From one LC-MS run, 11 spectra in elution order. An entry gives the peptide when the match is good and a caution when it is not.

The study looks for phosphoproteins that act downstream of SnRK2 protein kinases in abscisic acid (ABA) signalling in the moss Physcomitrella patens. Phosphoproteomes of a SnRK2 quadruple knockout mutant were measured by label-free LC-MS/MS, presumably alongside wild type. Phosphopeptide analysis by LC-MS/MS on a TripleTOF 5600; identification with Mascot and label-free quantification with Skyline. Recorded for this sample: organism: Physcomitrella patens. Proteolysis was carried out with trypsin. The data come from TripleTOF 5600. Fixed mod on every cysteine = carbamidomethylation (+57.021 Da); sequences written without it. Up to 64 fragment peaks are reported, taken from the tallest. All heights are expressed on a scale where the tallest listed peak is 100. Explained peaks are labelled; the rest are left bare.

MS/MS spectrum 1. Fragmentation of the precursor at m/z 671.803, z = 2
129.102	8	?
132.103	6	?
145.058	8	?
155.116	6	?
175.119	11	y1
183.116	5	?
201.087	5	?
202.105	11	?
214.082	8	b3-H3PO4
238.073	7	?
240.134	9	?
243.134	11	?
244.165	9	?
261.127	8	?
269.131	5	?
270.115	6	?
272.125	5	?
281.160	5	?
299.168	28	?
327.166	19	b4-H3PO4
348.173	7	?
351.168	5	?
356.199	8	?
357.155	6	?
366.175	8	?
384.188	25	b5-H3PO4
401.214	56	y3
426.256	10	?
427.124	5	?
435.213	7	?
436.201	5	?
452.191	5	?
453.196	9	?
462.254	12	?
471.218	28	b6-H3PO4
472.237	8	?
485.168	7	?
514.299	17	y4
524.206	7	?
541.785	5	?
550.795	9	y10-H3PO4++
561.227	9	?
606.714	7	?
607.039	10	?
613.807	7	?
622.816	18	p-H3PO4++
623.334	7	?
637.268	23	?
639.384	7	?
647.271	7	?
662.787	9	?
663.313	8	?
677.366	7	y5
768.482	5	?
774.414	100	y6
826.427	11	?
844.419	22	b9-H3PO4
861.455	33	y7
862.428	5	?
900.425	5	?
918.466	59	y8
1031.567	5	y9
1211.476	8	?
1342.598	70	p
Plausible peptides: {"SGS(+79.97)LGSPYLPER": "80%", "S(+79.97)GSLGSPYLPER": "20%"}

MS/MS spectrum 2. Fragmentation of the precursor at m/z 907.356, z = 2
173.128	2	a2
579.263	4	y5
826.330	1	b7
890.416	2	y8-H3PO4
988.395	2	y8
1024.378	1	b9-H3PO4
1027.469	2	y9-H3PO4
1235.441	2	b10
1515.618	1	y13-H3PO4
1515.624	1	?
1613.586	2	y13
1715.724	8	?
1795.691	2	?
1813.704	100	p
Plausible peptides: {"TVDEDEHS(+79.97)EISSEEK": "90%"}
Chemical formula: C69H109N18O37P
Calculated monoisotopic mass: 1812.6939 Da
Share of listed intensity explained: 91%
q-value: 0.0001
Order not fixed by the main ion series: T1-V2, D3-H7, S8-I10, S11-K15

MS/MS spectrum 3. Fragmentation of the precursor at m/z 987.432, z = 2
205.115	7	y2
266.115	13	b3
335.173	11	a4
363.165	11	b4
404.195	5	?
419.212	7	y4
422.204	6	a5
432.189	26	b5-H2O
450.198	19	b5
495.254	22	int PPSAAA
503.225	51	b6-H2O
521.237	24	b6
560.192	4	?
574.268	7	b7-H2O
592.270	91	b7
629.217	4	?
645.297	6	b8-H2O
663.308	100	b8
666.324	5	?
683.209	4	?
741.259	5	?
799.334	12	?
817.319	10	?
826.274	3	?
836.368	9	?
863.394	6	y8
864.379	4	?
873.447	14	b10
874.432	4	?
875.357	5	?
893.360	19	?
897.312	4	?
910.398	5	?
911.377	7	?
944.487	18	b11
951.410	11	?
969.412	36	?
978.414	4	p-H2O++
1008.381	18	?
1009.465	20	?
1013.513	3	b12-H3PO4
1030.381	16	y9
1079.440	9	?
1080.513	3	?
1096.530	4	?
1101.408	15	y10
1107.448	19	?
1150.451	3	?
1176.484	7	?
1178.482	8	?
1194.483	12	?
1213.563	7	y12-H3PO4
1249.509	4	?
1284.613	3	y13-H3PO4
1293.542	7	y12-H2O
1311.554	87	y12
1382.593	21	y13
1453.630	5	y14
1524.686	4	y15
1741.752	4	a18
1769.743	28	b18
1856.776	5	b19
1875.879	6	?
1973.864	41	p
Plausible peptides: {"(-17.03)-QGPPSAAAPIAS(+79.97)PM(+15.99)AEDVSV": "99%"}
Chemical formula: C81H129N20O33PS
Calculated monoisotopic mass: 1972.8489 Da
Share of listed intensity explained: 72%
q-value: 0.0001
Order not fixed by the main ion series: Q1-P3, P9-I10, P13-E16, D17-V18

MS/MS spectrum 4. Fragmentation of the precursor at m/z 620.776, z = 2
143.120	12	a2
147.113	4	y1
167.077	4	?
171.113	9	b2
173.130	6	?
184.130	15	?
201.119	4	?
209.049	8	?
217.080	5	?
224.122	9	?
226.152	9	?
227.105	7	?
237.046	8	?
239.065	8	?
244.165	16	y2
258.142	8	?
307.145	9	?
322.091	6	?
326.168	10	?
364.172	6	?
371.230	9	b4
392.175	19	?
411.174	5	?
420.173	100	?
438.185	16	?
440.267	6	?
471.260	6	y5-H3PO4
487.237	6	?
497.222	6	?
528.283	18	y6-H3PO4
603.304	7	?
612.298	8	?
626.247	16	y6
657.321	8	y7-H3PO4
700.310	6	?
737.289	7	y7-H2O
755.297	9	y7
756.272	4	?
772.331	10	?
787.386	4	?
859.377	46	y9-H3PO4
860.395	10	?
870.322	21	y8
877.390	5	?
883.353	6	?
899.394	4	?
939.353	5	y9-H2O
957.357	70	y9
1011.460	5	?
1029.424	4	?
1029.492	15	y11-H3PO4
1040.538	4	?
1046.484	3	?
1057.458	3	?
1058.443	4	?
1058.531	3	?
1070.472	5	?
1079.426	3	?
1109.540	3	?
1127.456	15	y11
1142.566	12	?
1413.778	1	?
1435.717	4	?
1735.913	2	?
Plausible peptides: {"LGLSDEGSAS(+79.97)PK": "90%", "LGLSDEGS(+79.97)ASPK": "10%"}
Chemical formula: C48H82N13O23P
Calculated monoisotopic mass: 1239.5384 Da
Share of listed intensity explained: 42%
Order not fixed by the main ion series: G7-S10

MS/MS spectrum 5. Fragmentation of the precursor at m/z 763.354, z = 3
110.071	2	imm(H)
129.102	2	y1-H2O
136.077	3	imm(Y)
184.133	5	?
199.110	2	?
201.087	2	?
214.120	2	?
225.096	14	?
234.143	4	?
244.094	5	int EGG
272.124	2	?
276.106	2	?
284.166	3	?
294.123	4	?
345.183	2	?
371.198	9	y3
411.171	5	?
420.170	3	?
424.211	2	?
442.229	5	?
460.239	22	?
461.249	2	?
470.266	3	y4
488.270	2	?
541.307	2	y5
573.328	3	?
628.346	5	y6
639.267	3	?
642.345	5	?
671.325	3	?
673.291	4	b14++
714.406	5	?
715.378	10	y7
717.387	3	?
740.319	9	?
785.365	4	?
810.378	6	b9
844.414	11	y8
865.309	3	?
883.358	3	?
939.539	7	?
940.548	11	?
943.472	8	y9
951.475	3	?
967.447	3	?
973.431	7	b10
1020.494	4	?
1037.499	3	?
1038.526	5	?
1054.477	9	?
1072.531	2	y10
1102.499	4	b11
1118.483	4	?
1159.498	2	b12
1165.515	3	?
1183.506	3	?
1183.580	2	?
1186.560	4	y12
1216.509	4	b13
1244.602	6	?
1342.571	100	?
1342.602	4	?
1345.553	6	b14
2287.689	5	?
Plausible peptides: {"AATGVHDSAYEGGEVESSAVSHK": "99%"}
Chemical formula: C95H146N28O38
Calculated monoisotopic mass: 2287.0353 Da
Share of listed intensity explained: 25%
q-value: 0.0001
Order not fixed by the main ion series: A1-A9, S21-K23

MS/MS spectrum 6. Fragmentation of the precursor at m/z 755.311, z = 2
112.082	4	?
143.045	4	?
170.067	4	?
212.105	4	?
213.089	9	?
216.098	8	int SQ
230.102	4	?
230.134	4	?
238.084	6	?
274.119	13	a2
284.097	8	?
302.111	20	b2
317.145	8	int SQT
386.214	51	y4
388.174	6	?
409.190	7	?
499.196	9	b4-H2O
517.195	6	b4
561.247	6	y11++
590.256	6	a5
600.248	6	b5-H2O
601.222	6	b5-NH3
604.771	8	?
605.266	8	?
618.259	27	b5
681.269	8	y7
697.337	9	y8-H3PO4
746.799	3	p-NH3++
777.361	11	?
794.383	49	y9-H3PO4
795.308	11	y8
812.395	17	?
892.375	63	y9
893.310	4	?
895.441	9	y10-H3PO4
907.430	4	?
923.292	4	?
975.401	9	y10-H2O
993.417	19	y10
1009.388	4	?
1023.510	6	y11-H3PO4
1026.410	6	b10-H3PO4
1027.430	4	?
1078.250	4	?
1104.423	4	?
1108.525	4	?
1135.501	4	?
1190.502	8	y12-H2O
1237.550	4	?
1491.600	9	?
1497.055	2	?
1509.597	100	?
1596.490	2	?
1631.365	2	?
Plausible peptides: {"DWSQTPNGGT(+79.97)PGGR": "99%"}
Chemical formula: C59H89N20O25P
Calculated monoisotopic mass: 1508.6045 Da
Share of listed intensity explained: 59%
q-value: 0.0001
Order not fixed by the main ion series: D1-W2, G8-T10, P11-R14

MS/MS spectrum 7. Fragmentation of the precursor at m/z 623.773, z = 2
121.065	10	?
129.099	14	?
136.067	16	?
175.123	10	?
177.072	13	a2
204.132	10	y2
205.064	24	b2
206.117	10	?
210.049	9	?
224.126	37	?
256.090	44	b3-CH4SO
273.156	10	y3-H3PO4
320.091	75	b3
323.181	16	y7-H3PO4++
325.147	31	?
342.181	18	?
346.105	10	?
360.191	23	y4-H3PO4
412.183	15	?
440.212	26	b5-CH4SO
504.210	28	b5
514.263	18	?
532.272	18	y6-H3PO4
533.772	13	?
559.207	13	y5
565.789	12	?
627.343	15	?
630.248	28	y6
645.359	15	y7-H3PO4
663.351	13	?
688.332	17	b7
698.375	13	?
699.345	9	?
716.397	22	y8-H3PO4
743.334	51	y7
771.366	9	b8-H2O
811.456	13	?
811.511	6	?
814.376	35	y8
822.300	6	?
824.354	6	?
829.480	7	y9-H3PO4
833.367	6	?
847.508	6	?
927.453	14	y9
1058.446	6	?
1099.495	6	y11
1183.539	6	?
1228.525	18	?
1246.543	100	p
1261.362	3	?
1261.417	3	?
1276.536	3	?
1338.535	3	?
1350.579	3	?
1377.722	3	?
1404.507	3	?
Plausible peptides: {"M(+15.99)GDLALATSS(+79.97)GK": "90%", "M(+15.99)GDLALATS(+79.97)SGK": "10%"}
Chemical formula: C47H84N13O22PS
Calculated monoisotopic mass: 1245.5312 Da
Share of listed intensity explained: 62%
Order not fixed by the main ion series: T8-S10, G11-K12

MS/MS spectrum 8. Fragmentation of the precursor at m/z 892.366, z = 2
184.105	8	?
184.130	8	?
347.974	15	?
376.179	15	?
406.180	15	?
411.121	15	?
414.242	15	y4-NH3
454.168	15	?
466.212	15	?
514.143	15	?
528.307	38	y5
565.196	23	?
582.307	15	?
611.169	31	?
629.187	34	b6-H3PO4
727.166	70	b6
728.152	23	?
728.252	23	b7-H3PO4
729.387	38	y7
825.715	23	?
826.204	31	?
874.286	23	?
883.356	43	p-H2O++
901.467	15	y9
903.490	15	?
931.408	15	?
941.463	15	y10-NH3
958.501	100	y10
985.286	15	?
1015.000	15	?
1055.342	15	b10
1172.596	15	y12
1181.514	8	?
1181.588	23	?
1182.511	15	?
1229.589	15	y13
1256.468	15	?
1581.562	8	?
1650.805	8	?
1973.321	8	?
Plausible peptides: {"(-17.03)-QM(+15.99)S(+79.97)EGDVGTANSPQVGK": "90%"}
Chemical formula: C68H111N20O32PS
Calculated monoisotopic mass: 1782.7132 Da
Share of listed intensity explained: 50%
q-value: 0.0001
Order not fixed by the main ion series: Q1-E4, T9-A10, N11-S12, P13-K17

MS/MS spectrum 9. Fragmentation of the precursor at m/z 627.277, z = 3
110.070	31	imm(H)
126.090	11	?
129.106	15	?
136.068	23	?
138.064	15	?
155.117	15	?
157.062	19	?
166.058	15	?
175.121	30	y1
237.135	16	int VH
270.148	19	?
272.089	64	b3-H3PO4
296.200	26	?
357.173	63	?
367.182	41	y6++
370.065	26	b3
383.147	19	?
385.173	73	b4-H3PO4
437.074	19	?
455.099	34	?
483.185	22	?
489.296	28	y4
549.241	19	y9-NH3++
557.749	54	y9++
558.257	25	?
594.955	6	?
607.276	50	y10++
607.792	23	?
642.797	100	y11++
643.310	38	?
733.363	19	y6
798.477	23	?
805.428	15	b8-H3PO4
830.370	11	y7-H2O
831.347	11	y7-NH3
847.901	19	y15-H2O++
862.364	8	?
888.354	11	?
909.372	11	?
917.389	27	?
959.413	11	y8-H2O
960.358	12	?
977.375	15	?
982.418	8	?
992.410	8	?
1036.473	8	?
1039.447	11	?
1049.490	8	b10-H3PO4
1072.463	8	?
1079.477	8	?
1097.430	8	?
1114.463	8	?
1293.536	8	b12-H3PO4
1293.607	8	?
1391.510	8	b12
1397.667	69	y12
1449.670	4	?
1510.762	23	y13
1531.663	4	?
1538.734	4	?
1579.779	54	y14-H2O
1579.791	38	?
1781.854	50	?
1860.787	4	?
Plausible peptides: {"S(+79.97)DSLLAVHEDEDSRAR": "50%", "SDS(+79.97)LLAVHEDEDSRAR": "50%"}

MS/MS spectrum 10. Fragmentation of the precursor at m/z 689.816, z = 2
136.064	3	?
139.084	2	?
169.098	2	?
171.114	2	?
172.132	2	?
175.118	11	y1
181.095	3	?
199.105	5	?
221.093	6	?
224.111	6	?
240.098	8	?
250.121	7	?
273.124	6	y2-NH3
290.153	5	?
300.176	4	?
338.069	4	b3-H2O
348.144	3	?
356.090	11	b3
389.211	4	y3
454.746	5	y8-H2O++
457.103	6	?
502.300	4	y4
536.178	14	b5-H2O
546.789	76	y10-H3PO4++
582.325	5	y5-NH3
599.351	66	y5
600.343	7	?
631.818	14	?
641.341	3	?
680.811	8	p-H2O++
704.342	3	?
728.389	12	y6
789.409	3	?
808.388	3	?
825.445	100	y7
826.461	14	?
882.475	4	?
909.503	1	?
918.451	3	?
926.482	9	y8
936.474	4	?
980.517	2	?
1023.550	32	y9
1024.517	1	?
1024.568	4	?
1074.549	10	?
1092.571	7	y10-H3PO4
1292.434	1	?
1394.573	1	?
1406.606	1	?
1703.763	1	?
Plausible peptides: {"STS(+79.97)PTPEPLVDR": "98%"}
Chemical formula: C55H92N15O24P
Calculated monoisotopic mass: 1377.6177 Da
Share of listed intensity explained: 72%
Order not fixed by the main ion series: S1-S3, V10-D11

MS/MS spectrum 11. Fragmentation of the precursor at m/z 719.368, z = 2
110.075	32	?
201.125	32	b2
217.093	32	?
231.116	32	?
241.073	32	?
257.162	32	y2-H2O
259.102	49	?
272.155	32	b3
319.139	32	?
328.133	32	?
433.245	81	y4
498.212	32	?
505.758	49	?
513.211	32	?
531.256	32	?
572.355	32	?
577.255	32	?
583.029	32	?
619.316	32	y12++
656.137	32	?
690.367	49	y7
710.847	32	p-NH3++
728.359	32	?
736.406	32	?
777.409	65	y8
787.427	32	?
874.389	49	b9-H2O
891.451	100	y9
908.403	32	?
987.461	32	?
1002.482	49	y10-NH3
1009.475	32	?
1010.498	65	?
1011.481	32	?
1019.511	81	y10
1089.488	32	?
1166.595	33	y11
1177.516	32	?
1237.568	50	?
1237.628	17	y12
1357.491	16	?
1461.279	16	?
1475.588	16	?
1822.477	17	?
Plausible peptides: {"SIAFQNSGSISAQK": "99%"}
Chemical formula: C61H100N18O22
Calculated monoisotopic mass: 1436.7260 Da
Share of listed intensity explained: 41%
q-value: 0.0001
Order not fixed by the main ion series: S1-I2, G8-I10, S11-K14